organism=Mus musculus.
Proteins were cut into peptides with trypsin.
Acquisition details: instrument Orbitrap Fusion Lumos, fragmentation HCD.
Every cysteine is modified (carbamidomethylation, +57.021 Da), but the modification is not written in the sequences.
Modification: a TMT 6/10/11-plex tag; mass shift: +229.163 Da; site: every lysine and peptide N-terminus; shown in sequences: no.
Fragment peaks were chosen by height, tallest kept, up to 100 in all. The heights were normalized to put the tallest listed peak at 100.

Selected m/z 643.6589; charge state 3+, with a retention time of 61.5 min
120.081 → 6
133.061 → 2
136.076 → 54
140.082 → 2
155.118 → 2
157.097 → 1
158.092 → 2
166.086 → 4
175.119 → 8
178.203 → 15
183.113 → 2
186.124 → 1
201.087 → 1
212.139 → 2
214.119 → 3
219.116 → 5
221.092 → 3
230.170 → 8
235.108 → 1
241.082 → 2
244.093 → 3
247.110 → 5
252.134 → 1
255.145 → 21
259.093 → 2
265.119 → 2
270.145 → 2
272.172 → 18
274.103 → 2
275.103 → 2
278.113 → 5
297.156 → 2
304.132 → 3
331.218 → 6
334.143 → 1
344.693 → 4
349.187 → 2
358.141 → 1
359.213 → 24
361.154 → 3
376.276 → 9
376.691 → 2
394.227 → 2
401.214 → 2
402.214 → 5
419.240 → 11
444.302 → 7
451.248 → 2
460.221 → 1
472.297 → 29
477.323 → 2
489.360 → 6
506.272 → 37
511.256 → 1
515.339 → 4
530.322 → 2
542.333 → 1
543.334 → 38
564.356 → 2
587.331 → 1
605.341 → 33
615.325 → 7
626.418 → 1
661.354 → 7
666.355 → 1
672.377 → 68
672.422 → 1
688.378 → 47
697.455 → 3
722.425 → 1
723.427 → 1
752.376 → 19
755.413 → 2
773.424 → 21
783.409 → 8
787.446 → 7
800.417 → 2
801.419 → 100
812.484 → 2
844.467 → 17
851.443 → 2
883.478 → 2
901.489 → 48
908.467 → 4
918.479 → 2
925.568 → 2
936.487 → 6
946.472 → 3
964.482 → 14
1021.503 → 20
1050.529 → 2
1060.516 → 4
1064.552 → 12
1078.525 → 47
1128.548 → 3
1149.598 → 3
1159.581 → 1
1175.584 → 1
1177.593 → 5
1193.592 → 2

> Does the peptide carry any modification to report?
The answer is yes: oxidation on M10.

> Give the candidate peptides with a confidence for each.
EIAEEYGGVM[Oxidation]VSFPR (confident, 99%)

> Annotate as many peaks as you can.
120.081 immonium F, 136.076 immonium Y, 157.097 GV internal, 158.092 y(1)-NH3+, 175.119 y(1)+, 201.087 AE internal, 214.119 GGV internal, 219.116 VM[Oxidation]-CO internal, 221.092 YG internal, 230.170 cleaved tag, 235.108 SF internal, 241.082 EE-H2O internal, 247.110 VM[Oxidation] internal, 255.145 y(2)-NH3+, 259.093 EE internal, 272.172 y(2)+, 278.113 YGG internal, 304.132 GVM[Oxidation] internal, 331.218 a(1)+, 334.143 M[Oxidation]VS internal, 344.693 y(6)-CH4SO++, 359.213 b(1)+, 361.154 GGVM[Oxidation] internal, 376.691 y(6)++, 402.214 y(3)-NH3+, 419.240 y(3)+, 444.302 a(2)+, 472.297 b(2)+, 506.272 y(4)+, 515.339 a(3)+, 543.334 b(3)+, 587.331 y(5)-H2O+, 605.341 y(5)+, 672.377 b(4)+, 688.378 y(6)-CH4SO+, 752.376 y(6)+, 773.424 a(5)+, 783.409 b(5)-H2O+, 787.446 y(7)-CH4SO+, 801.419 b(5)+, 844.467 y(8)-CH4SO+, 851.443 y(7)+, 901.489 y(9)-CH4SO+, 908.467 y(8)+, 936.487 a(6)+, 946.472 b(6)-H2O+, 964.482 b(6)+, 1021.503 b(7)+, 1050.529 a(8)+, 1060.516 b(8)-H2O+, 1064.552 y(10)-CH4SO+, 1078.525 b(8)+, 1128.548 y(10)+, 1149.598 a(9)+, 1159.581 b(9)-H2O+, 1177.593 b(9)+, 1193.592 y(11)-CH4SO+

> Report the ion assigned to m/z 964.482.
m/z 964.482 is assigned as b(6)+, that is, the first 6 residues (EIAEEY), charge 1+.

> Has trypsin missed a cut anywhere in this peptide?
Zero.